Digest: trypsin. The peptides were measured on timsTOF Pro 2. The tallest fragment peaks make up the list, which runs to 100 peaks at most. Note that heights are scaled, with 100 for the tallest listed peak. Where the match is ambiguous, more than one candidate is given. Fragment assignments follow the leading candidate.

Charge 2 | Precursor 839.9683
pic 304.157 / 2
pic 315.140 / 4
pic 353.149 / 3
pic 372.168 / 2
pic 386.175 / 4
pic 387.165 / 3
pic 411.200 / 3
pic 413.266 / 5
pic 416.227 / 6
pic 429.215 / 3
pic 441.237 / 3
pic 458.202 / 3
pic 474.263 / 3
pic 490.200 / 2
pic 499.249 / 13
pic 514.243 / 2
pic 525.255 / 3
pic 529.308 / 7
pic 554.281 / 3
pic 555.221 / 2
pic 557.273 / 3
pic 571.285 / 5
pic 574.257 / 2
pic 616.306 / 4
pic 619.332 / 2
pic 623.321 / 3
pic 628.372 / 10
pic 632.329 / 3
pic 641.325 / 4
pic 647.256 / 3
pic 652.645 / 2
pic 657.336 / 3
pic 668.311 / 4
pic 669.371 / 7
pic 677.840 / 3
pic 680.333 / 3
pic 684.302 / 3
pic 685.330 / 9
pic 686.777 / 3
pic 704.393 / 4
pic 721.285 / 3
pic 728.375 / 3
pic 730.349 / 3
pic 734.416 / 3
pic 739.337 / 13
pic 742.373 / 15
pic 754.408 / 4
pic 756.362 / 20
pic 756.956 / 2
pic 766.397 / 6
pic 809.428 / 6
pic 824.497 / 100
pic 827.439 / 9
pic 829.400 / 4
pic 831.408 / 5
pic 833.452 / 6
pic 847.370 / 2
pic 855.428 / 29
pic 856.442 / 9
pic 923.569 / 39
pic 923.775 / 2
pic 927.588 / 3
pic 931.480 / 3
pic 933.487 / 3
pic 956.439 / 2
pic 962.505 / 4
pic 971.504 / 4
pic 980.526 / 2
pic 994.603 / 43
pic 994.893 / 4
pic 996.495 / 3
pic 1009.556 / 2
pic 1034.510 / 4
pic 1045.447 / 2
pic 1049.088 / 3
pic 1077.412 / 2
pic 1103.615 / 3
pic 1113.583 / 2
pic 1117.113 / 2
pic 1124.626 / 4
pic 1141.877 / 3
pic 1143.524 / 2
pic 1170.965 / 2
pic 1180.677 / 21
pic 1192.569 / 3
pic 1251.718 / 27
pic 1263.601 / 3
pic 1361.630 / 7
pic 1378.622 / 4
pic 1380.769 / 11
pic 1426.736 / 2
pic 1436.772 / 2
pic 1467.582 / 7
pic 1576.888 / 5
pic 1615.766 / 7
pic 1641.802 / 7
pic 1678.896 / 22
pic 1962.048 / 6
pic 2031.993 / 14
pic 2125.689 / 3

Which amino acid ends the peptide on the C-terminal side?
R (arginine).

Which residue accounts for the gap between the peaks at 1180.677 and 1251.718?
Difference 71.041, in line with alanine (A) (residue mass 71.037).

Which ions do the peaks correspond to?
416.227 -> y4; 529.308 -> y5 +L; 628.372 -> y6 +V; 824.497 -> y8 +PV; 923.569 -> y9 +V; 994.603 -> y10 +A; 1180.677 -> y11 +W; 1251.718 -> y12 +A; 1380.769 -> y13 +E; 499.249 -> b5; 685.330 -> b6 +W; 756.362 -> b7 +A; 855.428 -> b8 +V; 668.311 -> b6-NH3; 739.337 -> b7-NH3; 1034.510 -> b10-NH3; 657.336 -> a6; 728.375 -> a7; 827.439 -> a8; 387.165 -> internal EAW; 458.202 -> internal EAWA

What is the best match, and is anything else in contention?
- NALEAWAVPVVLGPSR [confident]

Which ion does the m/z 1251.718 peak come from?
The ion at m/z 1251.718 is y12, corresponding to the last 12 residues (AWAVPVVLGPSR), charge 1+.

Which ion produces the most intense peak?
The ion at m/z 824.497 is y8, corresponding to the last 8 residues (PVVLGPSR), charge 1+.

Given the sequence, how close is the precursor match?
Taking 839.9674 as the calculated m/z, the error equals +1.1 ppm.

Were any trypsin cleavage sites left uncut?
The peptide contains none.